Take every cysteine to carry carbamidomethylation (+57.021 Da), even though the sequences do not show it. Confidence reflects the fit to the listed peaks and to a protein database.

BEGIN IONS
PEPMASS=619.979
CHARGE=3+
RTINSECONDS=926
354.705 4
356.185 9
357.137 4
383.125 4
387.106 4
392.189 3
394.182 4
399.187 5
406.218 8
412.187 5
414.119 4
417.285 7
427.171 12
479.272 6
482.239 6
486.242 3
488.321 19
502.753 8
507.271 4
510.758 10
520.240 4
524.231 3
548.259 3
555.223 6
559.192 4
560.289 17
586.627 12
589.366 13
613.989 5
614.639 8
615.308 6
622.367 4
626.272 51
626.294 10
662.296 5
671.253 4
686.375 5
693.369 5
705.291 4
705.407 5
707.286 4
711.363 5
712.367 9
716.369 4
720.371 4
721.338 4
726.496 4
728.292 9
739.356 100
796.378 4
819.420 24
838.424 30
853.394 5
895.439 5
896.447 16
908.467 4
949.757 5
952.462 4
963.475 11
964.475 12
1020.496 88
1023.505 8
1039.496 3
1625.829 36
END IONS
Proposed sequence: TMGHAGAIVGGSDDTAAAKK
Certainty: 0.99
Other candidates: nothing close
Modified residues: none; Formula: C76H128N24O28S; Monoisotopic mass: 1856.9051 Da; Explained intensity: 67%; Cleavages seen: 11 of 19; Source protein: Succinate--CoA ligase [ADP-forming] subunit alpha (sucD, A0A1J7CGN8); Protein positions: 245-264; Taxon: Flavobacterium johnsoniae; Neutral mass: 1856.915 Da; Order not shown by the fragments: T1-M2, G3-H4, A5-A7, A17-K20
Peaks accounted for: y4 (417.285), b4 (427.171), y10^2+ (482.239), y5 (488.321), y11^2+ (510.758), y12^2+ (560.289), y6 (589.366), b7 (626.272), y7-18 (686.375), a8 (711.363), y16^2+ (716.369), b8-18 (721.338), b8 (739.356), y8 (819.420), b9 (838.424), b10 (895.439), b11 (952.462), y10 (963.475), y10 iso1 (964.475), y11 (1020.496), b12 (1039.496), y18 (1625.829)

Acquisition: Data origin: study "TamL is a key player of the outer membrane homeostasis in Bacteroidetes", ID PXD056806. This sample is of Flavobacterium johnsoniae origin. The sample: medium: CYE medium. The peptides come from proteins digested with trypsin. MS instrument: timsTOF Pro.